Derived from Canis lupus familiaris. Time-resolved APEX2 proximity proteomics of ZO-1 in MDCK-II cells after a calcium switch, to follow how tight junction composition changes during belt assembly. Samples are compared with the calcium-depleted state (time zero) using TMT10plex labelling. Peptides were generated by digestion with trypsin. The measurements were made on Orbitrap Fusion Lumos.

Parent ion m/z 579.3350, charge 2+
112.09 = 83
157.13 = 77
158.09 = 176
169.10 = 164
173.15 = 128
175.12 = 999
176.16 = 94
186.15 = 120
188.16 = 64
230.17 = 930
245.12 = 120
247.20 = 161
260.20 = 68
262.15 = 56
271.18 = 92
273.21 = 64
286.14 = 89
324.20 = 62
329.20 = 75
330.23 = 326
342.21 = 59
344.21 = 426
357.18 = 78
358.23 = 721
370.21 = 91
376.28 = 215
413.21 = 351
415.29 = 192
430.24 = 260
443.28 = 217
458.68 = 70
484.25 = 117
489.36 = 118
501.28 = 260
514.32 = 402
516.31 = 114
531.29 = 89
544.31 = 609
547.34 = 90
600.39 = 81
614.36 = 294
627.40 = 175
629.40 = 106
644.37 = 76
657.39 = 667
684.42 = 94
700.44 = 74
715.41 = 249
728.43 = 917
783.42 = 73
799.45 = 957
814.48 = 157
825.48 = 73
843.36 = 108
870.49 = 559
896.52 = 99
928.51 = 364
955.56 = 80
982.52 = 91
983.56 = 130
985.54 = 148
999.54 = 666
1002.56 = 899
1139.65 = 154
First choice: [TMT6plex]-QWLAPASR 0.99
PTMs: a TMT 6/10/11-plex tag on the N-terminus
Elemental formula: C50[13C]4H85N14[15N]O13
Calculated mass: 1156.6556 Da
Error: -0.1 ppm
Backbone bonds with an ion: 7 of 7
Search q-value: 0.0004
Protein match: Tight junction protein ZO-3 (TJP3, O62683)
Measured neutral mass: 1156.655 Da
Annotated peaks:
* 175.12 = y(1)
* 262.15 = y(2)
* 430.24 = y(4)
* 501.28 = y(5)
* 614.36 = y(6)
* 358.23 = b(1)
* 544.31 = b(2)
* 657.39 = b(3)
* 728.43 = b(4)
* 825.48 = b(5)
* 896.52 = b(6)
* 983.56 = b(7)
* 158.09 = y(1)-NH3
* 245.12 = y(2)-NH3
* 413.21 = y(4)-NH3
* 484.25 = y(5)-NH3
* 783.42 = y(7)-NH3
* 330.23 = a(1)
* 516.31 = a(2)
* 629.40 = a(3)
* 700.44 = a(4)
* 955.56 = a(7)
* 169.10 = int AP
* 112.09 = immonium R-NH3
* 230.17 = tag ion